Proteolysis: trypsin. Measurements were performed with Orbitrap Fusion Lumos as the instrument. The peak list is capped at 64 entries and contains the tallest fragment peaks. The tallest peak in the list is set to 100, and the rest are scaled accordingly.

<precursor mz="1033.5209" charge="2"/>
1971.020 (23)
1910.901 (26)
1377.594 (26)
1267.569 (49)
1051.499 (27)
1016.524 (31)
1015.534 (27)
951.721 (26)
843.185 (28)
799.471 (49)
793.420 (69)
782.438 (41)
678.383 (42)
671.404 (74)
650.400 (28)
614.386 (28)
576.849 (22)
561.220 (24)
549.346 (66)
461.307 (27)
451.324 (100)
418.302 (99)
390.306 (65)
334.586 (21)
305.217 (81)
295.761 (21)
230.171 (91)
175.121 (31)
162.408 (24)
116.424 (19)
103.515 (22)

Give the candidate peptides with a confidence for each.
* [TMTpro]-LMEDEETDQGYK[TMTpro] (confidence 99%)

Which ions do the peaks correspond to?
mz,ion
305.217,whole tag
390.306,a1
418.302,b1
451.324,y1
549.346,b2
614.386,y2
650.400,a3
671.404,y3
678.383,b3
782.438,y4-17
793.420,b4
799.471,y4
1015.534,y6
1051.499,b6
1267.569,b8
1377.594,b9-18